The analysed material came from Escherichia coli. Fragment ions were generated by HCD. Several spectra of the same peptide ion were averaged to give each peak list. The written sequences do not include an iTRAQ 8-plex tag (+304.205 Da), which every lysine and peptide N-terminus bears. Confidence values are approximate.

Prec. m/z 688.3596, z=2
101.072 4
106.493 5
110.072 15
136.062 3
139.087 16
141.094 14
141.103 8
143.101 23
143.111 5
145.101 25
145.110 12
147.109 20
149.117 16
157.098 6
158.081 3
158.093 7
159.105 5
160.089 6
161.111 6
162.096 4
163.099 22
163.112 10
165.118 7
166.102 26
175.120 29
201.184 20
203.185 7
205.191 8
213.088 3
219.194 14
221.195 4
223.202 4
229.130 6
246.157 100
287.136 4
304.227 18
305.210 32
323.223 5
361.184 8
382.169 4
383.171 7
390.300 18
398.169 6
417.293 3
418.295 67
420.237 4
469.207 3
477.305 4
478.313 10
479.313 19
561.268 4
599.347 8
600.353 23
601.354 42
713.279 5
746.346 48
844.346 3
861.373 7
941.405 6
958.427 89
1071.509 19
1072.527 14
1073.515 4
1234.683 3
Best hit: IPDGQAEDAR
Confidence in the match: very strong, 99%
Mods: only the fixed ones; Calculated monoisotopic mass: 1374.7046 Da; Matched intensity: 46%; Backbone bonds with an ion: 7 of 9; Species: Escherichia coli; Residues the ladder does not order: G4-Q5, A6-E7
Annotated peaks: [(175.120, "y1"), (246.157, "y2"), (361.184, "y3"), (561.268, "y5"), (746.346, "y7"), (861.373, "y8"), (958.427, "y9"), (418.295, "b1"), (158.093, "y1-17"), (229.130, "y2-17"), (844.346, "y8-17"), (941.405, "y9-17"), (390.300, "a1"), (213.088, "int PD"), (398.169, "int PDGQ"), (469.207, "int PDGQA"), (101.072, "Imm-Q"), (305.210, "intact tag")]